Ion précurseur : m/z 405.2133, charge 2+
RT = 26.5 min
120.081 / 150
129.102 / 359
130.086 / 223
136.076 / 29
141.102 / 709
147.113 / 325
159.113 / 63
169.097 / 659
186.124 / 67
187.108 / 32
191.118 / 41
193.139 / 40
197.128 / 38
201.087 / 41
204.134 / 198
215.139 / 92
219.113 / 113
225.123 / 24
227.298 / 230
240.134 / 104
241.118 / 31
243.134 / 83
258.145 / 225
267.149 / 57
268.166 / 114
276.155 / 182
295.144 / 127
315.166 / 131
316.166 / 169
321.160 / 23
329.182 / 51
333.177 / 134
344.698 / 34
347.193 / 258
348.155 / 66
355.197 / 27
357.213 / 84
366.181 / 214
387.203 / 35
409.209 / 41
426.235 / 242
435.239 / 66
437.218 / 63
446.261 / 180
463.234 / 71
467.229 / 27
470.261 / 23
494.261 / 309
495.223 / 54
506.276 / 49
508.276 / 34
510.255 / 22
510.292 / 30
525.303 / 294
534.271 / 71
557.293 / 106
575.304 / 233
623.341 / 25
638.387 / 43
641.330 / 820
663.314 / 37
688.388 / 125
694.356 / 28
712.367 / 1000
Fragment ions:
120.081,imm. F
129.102,y(1)-H2O
130.086,y(1)-NH3
141.102,a(2)
147.113,y(1)
169.097,b(2)
191.118,internal-AF-CO
201.087,internal-AE
219.113,internal-AF
258.145,y(2)-H2O
267.149,internal-FF-CO
276.155,y(2)
295.144,internal-FF
316.166,b(3)
329.182,y(3)-H2O
347.193,y(3)
348.155,internal-FAE
366.181,internal-AFF
435.239,a(4)
437.218,internal-AFFA
463.234,b(4)
494.261,y(4)
495.223,internal-FFAE
506.276,a(5)
534.271,b(5)
641.330,y(5)
663.314,b(6)
694.356,y(6)-H2O
712.367,y(6)
Call: PAFFAEK
Estimated probability: 99%
Alternative assignments: nothing close
Modifications: none; Theoretical neutral mass: 808.4119 Da; Precursor error: +0.1 ppm; Protein match: Annexin A1 (ANXA1, P04083); Position in protein: 275-281; Neutral mass: 808.412 Da

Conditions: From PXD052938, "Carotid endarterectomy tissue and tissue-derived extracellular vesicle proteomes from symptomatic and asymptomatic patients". This one is from Homo sapiens. The enzyme used for digestion was trypsin. Run on Orbitrap Exploris 480, fragmented with HCD.